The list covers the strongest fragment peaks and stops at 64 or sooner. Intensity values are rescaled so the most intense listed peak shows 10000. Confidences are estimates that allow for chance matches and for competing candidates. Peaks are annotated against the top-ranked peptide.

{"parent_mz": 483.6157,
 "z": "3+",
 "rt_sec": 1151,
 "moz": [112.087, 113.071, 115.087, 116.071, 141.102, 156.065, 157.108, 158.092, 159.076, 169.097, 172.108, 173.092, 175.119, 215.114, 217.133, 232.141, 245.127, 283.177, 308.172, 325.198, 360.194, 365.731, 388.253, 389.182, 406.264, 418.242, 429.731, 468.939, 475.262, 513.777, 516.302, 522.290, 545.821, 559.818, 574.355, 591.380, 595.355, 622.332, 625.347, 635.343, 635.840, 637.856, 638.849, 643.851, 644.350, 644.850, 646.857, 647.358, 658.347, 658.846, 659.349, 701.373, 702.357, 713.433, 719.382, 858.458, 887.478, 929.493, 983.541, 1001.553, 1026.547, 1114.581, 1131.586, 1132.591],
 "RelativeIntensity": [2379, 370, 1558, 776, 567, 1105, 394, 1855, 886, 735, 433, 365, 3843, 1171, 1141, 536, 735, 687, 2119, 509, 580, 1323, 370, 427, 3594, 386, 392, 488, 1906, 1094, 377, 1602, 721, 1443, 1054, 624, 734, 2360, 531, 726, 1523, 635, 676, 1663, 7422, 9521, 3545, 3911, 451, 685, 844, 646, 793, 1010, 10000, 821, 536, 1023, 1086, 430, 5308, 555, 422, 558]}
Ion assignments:
- y1, 175.119
- y2, 232.141
- y4, 418.242
- y5, 475.262
- y6, 622.332
- y7, 719.382
- y7++, 360.194
- y10++, 522.290
- b1, 406.264
- b3, 574.355
- b4++, 365.731
- b7++, 516.302
- b8++, 559.818
- b10++, 637.856
- y1-H2O, 157.108
- y1-NH3, 158.092
- y2-NH3, 215.114
- y7-H2O, 701.373
- y7-NH3, 702.357
- y8-NH3, 858.458
- y8-NH3++, 429.731
- y9-NH3, 929.493
- y10-NH3, 1026.547
- y10-NH3++, 513.777
- b4-NH3, 713.433
- int. PA-CO, 141.102
- int. PA, 169.097
- int. PF-CO, 217.133
- int. PF, 245.127
- int. PAR, 325.198
- int. PFGS, 389.182
- immonium R-NH3, 112.087
Proposed sequence: [TMTpro]-TPARPFGSVGR
ID confidence: confident, 99%
Alternatives: none
PTMs: a TMTpro tag on the N-terminus; Molecular formula: C58[13C]7H106N18[15N]2O17; Calculated monoisotopic mass: 1447.8220 Da; Precursor mass error: +2.2 ppm; Share of listed intensity explained: 52%; Cleavages seen: 9 of 10; From protein: Centrosomal protein of 170 kDa protein B (CEP170B, Q9Y4F5); Protein positions: 485-495; Species: Homo sapiens; Stretches of unproven order: P2-A3

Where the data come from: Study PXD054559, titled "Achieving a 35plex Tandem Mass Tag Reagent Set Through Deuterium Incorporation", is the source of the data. The sample analysed here came from Homo sapiens. Sample details: material: cells. Digested with trypsin. Fragmentation was carried out by HCD.